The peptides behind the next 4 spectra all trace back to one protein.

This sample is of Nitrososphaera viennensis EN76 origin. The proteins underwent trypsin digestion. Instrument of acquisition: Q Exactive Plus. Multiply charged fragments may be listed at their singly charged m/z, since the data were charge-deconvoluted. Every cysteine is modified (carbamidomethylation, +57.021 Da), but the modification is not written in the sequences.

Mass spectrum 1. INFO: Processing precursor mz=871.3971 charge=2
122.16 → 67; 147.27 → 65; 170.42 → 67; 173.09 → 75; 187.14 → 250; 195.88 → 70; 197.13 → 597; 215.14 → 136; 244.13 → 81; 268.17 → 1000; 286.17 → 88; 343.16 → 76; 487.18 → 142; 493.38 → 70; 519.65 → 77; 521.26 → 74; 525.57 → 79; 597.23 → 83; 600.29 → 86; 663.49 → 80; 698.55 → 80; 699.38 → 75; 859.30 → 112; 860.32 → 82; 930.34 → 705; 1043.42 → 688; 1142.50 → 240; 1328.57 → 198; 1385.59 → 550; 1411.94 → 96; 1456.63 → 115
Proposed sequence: ITAAGGEVIADEQHDSE
Conf.: 99%
Peak assignments:
* 173.09 = TA internal
* 187.14 = a2+
* 197.13 = b2-H2O+
* 215.14 = b2+
* 244.13 = TAA internal
* 268.17 = b3-H2O+
* 286.17 = b3+
* 343.16 = GGEV internal
* 487.18 = y4+
* 597.23 = y5-H2O+
* 600.29 = b7+
* 699.38 = b8+
* 859.30 = y7+
* 930.34 = y8+
* 1043.42 = y9+
* 1142.50 = y10+
* 1328.57 = y12+
* 1385.59 = y13+
* 1456.63 = y14+

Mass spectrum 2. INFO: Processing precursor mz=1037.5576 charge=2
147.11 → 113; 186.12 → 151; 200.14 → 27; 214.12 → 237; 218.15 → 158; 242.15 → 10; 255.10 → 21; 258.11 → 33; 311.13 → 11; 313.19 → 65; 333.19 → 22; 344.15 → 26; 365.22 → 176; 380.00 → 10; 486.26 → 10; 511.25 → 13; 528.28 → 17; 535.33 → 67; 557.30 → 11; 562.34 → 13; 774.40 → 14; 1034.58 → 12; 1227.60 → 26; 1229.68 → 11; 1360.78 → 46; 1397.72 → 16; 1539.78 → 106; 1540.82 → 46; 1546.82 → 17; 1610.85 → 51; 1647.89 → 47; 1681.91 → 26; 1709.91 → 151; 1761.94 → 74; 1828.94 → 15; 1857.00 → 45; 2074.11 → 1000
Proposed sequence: NVVNTWLNVRDLDAVFAK
Conf.: 99%
Peak assignments:
* 147.11 = y1+
* 186.12 = a2+
* 200.14 = y2-H2O+
* 214.12 = b2+
* 218.15 = y2+
* 313.19 = b3+
* 344.15 = DLD internal
* 365.22 = y3+
* 511.25 = b5-NH3+
* 528.28 = b5+
* 535.33 = y5+
* 1034.58 = y9+
* 1229.68 = y11-H2O+
* 1360.78 = y12+
* 1539.78 = b13+
* 1546.82 = y13+
* 1610.85 = b14+
* 1647.89 = y14+
* 1681.91 = a15+
* 1709.91 = b15+
* 1761.94 = y15+
* 1857.00 = b16+
* 2074.11 = prec+

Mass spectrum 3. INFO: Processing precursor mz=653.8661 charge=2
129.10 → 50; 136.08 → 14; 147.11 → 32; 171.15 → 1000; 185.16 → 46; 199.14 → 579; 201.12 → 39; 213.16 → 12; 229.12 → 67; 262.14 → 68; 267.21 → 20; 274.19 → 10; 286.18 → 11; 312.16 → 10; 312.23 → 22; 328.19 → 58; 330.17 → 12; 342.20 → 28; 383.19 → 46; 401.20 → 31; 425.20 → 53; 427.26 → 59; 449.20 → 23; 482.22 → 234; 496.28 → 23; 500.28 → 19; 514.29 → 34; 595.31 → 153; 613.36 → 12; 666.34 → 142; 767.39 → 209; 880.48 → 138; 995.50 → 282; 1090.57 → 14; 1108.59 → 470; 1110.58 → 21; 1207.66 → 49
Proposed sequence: VVLDLTALGYDK
Conf.: 99%
Peak assignments:
* 129.10 = y1-H2O+
* 136.08 = immonium Y
* 147.11 = y1+
* 171.15 = a2+
* 185.16 = VL-CO internal
* 199.14 = b2+
* 201.12 = LD-CO internal
* 213.16 = VL internal
* 229.12 = LD internal
* 262.14 = y2+
* 286.18 = LTA internal
* 312.16 = DLT-H2O internal
* 312.23 = b3+
* 328.19 = VLD internal
* 330.17 = DLT internal
* 342.20 = LDL internal
* 401.20 = DLTA internal
* 425.20 = y3+
* 427.26 = b4+
* 449.20 = LGYD internal
* 482.22 = y4+
* 595.31 = y5+
* 666.34 = y6+
* 767.39 = y7+
* 880.48 = y8+
* 995.50 = y9+
* 1090.57 = y10-H2O+
* 1108.59 = y10+
* 1207.66 = y11+

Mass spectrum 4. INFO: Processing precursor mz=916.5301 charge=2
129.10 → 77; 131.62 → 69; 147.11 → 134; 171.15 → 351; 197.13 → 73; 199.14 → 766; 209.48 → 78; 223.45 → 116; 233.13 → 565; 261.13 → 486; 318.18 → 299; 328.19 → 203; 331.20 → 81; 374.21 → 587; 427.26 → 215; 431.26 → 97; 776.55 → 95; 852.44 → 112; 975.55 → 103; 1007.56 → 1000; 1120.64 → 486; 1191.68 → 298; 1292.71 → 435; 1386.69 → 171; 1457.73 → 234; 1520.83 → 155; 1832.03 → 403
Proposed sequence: VVLDLTALGYDKLLGGGK
Conf.: 99%
Peak assignments:
* 129.10 = y1-H2O+
* 147.11 = y1+
* 171.15 = a2+
* 199.14 = b2+
* 318.18 = y4+
* 328.19 = VLD internal
* 427.26 = b4+
* 431.26 = y5+
* 1007.56 = y10+
* 1120.64 = y11+
* 1191.68 = y12+
* 1292.71 = y13+
* 1520.83 = y15+

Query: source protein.
Large ribosomal subunit protein uL15 (rpl15p, A0A060HG71).

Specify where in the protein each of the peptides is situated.
NVVNTWLNVRDLDAVFAK (66-83), VVLDLTALGYDK (93-104), VVLDLTALGYDKLLGGGK (93-110), ITAAGGEVIADEQHDSE (130-146).

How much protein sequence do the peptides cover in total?
The covered part amounts to 53 of 146 residues (36%).